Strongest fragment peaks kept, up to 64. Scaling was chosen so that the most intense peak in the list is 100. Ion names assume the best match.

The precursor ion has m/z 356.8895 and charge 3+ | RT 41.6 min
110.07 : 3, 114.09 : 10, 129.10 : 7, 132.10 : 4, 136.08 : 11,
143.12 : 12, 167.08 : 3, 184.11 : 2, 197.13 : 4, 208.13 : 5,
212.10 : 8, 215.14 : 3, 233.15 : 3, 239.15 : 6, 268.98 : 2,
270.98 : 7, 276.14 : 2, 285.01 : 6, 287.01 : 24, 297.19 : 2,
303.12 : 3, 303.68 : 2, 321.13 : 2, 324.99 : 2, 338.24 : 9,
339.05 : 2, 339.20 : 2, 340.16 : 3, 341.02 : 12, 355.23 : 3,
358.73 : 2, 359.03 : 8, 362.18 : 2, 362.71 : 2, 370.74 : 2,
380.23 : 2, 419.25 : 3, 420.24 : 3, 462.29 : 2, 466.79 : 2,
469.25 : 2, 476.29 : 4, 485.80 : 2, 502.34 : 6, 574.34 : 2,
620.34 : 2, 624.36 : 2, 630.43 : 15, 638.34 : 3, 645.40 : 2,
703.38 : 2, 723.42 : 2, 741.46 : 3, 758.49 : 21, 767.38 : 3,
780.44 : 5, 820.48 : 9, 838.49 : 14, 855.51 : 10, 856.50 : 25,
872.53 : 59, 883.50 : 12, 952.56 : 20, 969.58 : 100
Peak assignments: 132.10 [y1 +L] | 233.15 [y2 +T] | 502.34 [y4 +RL] | 630.43 [y5 +K] | 758.49 [y6 +Q] | 872.53 [y7 +N] | 969.58 [y8 +P] | 197.13 [b2 +VP] | 723.42 [b6] | 114.09 [y1-H2O] | 215.14 [y2-H2O] | 741.46 [y6-NH3] | 370.74 [y6-H2O++] | 855.51 [y7-NH3] | 952.56 [y8-NH3] | 476.29 [y8-H2O++] | 184.11 [internal PN-CO] | 212.10 [internal PN] | 340.16 [internal PNQ] | 624.36 [internal PNQKR]
Candidate peptides: {"VPNQKRLTL": "high"}
PTMs: none
Chemical formula: C47H85N15O13
Monoisotopic mass: 1067.6451 Da
Precursor error: +1.4 ppm
Intensity explained: 54%
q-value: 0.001
Residues the ladder does not order: none

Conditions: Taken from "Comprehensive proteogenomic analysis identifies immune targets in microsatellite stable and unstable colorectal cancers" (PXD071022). Sample: Homo sapiens. Recorded for this sample: material: primary tumor tissue (colon); clinical group: colorectal signet ring cell carcinoma; extract: HLA class I peptides (W6/32 immunoprecipitation). No protease step here; the peptides were measured undigested. The instrument was Orbitrap Ascend.